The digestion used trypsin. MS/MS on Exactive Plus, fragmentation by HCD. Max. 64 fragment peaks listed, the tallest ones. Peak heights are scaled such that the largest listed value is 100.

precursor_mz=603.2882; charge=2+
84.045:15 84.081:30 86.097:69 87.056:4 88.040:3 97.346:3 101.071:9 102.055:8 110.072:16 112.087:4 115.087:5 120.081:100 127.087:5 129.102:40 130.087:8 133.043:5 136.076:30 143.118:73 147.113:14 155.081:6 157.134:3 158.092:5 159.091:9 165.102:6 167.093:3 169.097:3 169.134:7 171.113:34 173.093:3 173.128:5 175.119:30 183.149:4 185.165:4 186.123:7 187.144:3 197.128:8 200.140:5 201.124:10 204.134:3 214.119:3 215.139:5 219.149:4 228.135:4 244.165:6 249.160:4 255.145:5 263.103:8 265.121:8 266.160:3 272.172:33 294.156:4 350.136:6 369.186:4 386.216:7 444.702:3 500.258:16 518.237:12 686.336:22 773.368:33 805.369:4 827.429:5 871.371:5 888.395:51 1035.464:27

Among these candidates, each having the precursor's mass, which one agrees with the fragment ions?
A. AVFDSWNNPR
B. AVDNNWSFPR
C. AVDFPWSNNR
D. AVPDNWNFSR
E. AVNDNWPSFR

AVFDSWNNPR, listed as A.

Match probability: 99%
Assignments: Imm-F at 120.08, a2 at 143.12, y7 at 888.40, b2 at 171.11, y6 at 773.37, y2 at 272.17, y1 at 175.12, y8 at 1035.46, y5 at 686.34, y4 at 500.26, y8(2+) at 518.24, Imm-W at 159.09, FD internal at 263.10, y3 at 386.22, FDS internal at 350.14, y2-NH3 at 255.15, y7-NH3 at 871.37, y1-NH3 at 158.09, Imm-R-NH3 at 112.09, Imm-N at 87.06, y3-NH3 at 369.19, y7(2+) at 444.70, Imm-D at 88.04